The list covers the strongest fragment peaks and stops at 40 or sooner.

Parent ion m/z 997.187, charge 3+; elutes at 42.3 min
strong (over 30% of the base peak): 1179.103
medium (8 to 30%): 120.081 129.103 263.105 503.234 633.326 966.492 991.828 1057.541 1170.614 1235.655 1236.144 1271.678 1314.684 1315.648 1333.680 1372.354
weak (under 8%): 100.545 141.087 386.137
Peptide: FDVSALPTQVAGEVKDFQPENWLDRK 90%
Modifications: none | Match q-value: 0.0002 | Organism: Acididesulfobacillus acetoxydans | Observed mass: 2988.539 Da | Order not fixed by the main ion series: F1-D2, S4-A5, P7-V10, A11-E13, V14-Q18, P19-K26
Peaks accounted for: [(120.08, "imm F"), (129.10, "y1-H2O"), (263.11, "b2"), (633.33, "b6"), (966.49, "y16 2+"), (1057.54, "y8"), (1170.61, "y20-NH3 2+"), (1179.10, "y20 2+"), (1235.66, "y21 2+"), (1314.68, "y23 2+"), (1315.65, "b13")]

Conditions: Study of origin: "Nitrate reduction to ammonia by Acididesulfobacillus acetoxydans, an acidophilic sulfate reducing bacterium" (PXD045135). Organism of origin: Acididesulfobacillus acetoxydans. Sample details: strain: DSM 29876; material: cells; medium: anoxic basal medium with glycerol and yeast extract; time: mid-exponential phase; treatment: nitrate as electron acceptor (20 mM nitrate). Cleaved with trypsin. Precursors were fragmented using HCD; instrument: Orbitrap Exploris 480.